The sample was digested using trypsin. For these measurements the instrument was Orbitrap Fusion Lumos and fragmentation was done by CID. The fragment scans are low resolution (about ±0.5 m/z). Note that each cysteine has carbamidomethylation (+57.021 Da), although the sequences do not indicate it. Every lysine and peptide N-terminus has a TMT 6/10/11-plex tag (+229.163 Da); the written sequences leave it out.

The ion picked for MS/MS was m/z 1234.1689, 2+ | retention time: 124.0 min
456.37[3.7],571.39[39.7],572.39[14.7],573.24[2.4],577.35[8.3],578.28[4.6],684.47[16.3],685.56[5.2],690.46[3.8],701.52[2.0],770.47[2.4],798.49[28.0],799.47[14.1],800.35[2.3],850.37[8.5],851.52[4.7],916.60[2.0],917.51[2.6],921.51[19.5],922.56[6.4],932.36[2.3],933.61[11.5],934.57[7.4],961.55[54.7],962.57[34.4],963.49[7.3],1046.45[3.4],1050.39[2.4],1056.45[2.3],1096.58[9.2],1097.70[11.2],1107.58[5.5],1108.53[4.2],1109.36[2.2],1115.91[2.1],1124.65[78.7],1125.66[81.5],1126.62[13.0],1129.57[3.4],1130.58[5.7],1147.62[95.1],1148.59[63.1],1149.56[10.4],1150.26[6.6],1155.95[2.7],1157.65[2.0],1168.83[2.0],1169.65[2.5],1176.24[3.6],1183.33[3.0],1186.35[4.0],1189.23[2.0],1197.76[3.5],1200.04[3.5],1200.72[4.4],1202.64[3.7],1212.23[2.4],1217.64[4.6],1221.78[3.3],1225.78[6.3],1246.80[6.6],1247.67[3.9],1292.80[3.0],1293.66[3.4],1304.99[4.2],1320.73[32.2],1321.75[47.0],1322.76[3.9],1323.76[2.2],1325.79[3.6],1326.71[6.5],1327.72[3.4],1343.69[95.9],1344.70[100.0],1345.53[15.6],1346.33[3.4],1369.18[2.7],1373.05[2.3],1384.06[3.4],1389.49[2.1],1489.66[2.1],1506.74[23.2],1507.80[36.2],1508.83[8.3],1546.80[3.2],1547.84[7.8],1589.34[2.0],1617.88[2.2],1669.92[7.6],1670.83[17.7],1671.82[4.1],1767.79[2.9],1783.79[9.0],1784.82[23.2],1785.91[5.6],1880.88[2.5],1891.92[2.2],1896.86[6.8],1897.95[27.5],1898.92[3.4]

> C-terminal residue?
Lysine [K].

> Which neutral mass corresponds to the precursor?
Neutral mass = 2 × (m/z − 1.00728) = 2466.323 Da.

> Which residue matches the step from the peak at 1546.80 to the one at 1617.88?
Delta = 71.08; match: alanine (A) (residue mass 71.04).

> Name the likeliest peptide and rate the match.
#1 IIDINYYPVPEACLSNK [99%]

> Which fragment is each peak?
1344.70 y10 13C | 1343.69 y10 | 1147.62 y8 | 1124.65 b7 | 1148.59 y8 13C | 961.55 b6 | 571.39 b3 | 962.57 b6 13C | 1320.73 b9 | 798.49 b5 | 1506.74 y11 | 921.51 y6 | 684.47 b4 | 572.39 b3 13C | 799.47 b5 13C | 933.61 a6 | 1096.58 a7 | 1783.79 y13 | 850.37 y5 | 577.35 y3 | 1669.92 y12 | 1246.80 y9 | 1326.71 y10-NH3 | 922.56 y6 13C | 1130.58 y8-NH3 | 1107.58 b7-NH3 | 685.56 b4 13C | 851.52 y5 13C | 1108.53 b7-NH3 13C | 1247.67 y9 13C | 690.46 y4 | 456.37 b2 | 1325.79 y10-H2O | 1327.72 y10-NH3 13C | 1129.57 y8-H2O | 1221.78 b8 | 1546.80 b11 | 1292.80 a9 | 770.47 a5 | 1617.88 b12

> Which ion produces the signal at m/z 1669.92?
The m/z 1669.92 peak is y12, meaning the last 12 residues (YYPVPEACLSNK), charge 1+.

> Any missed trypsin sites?
No missed sites.